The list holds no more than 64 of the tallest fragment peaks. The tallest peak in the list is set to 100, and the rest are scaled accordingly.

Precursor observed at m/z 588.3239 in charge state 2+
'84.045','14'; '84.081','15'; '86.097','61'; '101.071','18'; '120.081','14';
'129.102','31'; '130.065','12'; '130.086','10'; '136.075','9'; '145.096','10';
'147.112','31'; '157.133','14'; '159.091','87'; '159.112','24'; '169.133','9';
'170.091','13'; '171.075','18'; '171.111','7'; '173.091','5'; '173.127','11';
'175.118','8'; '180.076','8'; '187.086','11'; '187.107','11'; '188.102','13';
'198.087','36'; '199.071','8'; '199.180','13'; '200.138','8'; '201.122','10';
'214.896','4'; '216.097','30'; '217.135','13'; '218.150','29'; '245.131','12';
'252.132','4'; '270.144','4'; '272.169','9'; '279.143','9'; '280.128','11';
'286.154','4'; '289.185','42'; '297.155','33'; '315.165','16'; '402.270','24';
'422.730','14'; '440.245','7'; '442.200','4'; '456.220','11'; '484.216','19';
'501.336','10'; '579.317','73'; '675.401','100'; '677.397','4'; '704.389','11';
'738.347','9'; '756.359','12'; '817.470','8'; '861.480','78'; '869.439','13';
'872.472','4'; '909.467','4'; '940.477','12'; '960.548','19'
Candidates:
- QSVWSSVIAAK [0.99]
Modified residues: none
Chemical formula: C53H86N14O16
Calculated mass: 1174.6346 Da
Share of listed intensity explained: 75%
Protein match: Dihydropteridine reductase (100114241, A0A7M7G7Z3)
Location: 105-115
Stretches of unproven order: Q1-S2
Ions assigned:
84.045 → immonium Q-NH3
84.081 → immonium K-NH3
86.097 → immonium L/I
101.071 → a1
129.102 → y1-H2O
130.086 → y1-NH3
147.112 → y1
159.091 → immonium W
159.112 → SV-CO internal
187.107 → SV internal
188.102 → a2
198.087 → b2-H2O
199.071 → b2-NH3
200.138 → y2-H2O
201.122 → y2-NH3
216.097 → b2
218.150 → y2
286.154 → VW internal
289.185 → y3
297.155 → b3-H2O
315.165 → b3
402.270 → y4
422.730 → y8-NH3 2+
484.216 → b4-NH3
501.336 → y5
579.317 → prec-H2O 2+
675.401 → y7
756.359 → b7-H2O
861.480 → y8
940.477 → b9-H2O
960.548 → y9

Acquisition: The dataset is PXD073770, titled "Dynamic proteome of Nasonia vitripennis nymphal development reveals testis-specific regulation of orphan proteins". Taxon: Nasonia vitripennis. Enzyme used for proteolysis: trypsin. Instrument: Q Exactive HF.